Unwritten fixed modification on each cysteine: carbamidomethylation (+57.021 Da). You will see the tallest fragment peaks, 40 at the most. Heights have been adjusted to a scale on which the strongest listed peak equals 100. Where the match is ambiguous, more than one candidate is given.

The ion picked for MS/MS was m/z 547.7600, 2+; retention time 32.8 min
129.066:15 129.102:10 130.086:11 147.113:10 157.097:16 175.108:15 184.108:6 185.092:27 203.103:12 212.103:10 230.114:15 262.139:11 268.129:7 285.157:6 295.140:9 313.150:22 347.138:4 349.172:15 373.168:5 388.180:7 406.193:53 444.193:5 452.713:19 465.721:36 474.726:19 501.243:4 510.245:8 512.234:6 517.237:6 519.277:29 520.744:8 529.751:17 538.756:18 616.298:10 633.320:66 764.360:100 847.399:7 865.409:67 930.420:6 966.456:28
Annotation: 129.066 = b2 | 129.102 = y1-H2O | 130.086 = y1-NH3 | 147.113 = y1 | 175.108 = internal TT-CO | 185.092 = internal TT-H2O | 203.103 = internal TT | 212.103 = b3-H2O | 230.114 = b3 | 262.139 = y2 | 285.157 = internal NIG | 313.150 = b4-H2O | 347.138 = internal TMN | 349.172 = y3 | 388.180 = y4-H2O | 406.193 = y4 | 444.193 = b5-H2O | 474.726 = y9-H2O++ | 510.245 = y10-H2O++ | 519.277 = y5 | 538.756 = parent-H2O++ | 616.298 = y6-NH3 | 633.320 = y6 | 764.360 = y7 | 847.399 = y8-H2O | 865.409 = y8 | 966.456 = y9
Best candidate: GATTMNIGSDK (99%)
Calculated monoisotopic mass: 1093.5074 Da; Precursor mass error: -1.8 ppm; Intensity explained: 81%; Protein: Coiled-coil domain-containing protein 43 (CCDC43, Q96MW1); Residues: 152-162; Species: Homo sapiens

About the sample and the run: The material is from Homo sapiens. Ions fragmented via HCD.